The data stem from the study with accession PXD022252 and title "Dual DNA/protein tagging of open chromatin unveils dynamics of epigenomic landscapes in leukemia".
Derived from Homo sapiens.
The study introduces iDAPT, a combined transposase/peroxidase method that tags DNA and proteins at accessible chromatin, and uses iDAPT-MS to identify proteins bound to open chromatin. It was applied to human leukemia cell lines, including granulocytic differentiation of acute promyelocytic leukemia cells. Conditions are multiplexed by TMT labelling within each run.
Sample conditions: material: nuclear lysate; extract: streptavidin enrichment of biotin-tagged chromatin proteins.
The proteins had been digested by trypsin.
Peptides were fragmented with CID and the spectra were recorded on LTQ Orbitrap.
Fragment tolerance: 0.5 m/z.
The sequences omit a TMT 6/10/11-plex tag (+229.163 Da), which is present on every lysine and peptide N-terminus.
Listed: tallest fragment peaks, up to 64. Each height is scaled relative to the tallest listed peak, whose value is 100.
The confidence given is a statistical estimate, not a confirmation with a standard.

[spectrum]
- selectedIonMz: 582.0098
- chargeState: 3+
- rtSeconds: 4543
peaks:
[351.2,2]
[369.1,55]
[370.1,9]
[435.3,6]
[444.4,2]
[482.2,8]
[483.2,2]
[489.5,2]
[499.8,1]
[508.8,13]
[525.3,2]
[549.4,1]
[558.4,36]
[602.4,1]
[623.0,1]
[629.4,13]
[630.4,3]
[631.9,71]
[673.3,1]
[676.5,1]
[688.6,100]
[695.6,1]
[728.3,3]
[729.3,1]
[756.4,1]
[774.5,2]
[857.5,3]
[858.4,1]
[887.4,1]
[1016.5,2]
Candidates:
  TTGIATIEVFLPPR 99%
Mods: only the fixed ones
Formula: C78[13C]4H135N18[15N]O22
Theoretical neutral mass: 1743.0134 Da
Mass error: -3.3 ppm
Matched intensity: 94%
Source protein: NEDD8 ultimate buster 1 (NUB1, Q9Y5A7)
Position in protein: 79-92
Organism: Homo sapiens
Observed mass: 1743.008 Da
Assigned peaks:
369.1 y_3
370.1 y_3 M+1
435.3 b_7-H2O++
444.4 b_7++
482.2 y_4
483.2 y_4 M+1
508.8 b_8++
558.4 b_9++
629.4 y_5
630.4 y_5 M+1
631.9 b_10++
688.6 b_11++
774.5 b_6
857.5 y_7
858.4 y_7 M+1
1016.5 b_8